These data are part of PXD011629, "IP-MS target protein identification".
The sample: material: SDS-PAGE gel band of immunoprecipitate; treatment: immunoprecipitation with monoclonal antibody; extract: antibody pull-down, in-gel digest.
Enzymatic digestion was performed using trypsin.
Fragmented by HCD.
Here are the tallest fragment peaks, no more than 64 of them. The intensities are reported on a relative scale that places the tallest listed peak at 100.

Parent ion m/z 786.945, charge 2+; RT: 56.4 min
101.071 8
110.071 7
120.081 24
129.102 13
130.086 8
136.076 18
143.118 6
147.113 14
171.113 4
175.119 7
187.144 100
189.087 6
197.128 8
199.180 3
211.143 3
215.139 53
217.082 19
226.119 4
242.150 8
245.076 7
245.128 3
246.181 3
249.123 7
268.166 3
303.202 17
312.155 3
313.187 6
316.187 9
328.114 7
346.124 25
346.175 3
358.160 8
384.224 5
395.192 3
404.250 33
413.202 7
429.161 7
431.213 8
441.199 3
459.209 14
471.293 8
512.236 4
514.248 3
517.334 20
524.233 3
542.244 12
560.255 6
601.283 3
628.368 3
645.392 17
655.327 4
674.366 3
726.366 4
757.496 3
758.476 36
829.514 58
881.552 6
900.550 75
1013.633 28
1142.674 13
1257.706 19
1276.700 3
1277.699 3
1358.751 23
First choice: TLTDELAALQITGVK, probability 0.99
Modifications: none | Elemental formula: C69H121N17O24 | Explained intensity: 83% | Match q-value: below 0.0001 | Protein: Estradiol 17-beta-dehydrogenase 11 (HSD17B11, Q8NBQ5) | Organism: Homo sapiens | Precursor neutral mass: 1571.875 Da
Fragment annotation:
- 187.144: a2
- 900.550: y9
- 829.514: y8
- 215.139: b2
- 758.476: y7
- 404.250: y4
- 1013.633: y10
- 346.124: internal TDE
- 1358.751: y13
- 517.334: y5
- 1257.706: y12
- 217.082: internal TD
- 645.392: y6
- 303.202: y3
- 459.209: internal LTDE
- 147.113: y1
- 1142.674: y11
- 129.102: y1-H2O
- 542.244: b5-H2O
- 316.187: b3
- 101.071: Q immonium
- 431.213: b4
- 130.086: y1-NH3
- 242.150: internal LQ
- 197.128: b2-H2O
- 358.160: internal DEL
- 245.076: internal DE
- 328.114: internal TDE-H2O
- 413.202: b4-H2O
- 560.255: b5
- 313.187: internal ALQ
- 189.087: internal TD-CO
- 384.224: internal AALQ
- 726.366: b7-H2O
- 655.327: b6-H2O
- 628.368: y6-NH3
- 246.181: y2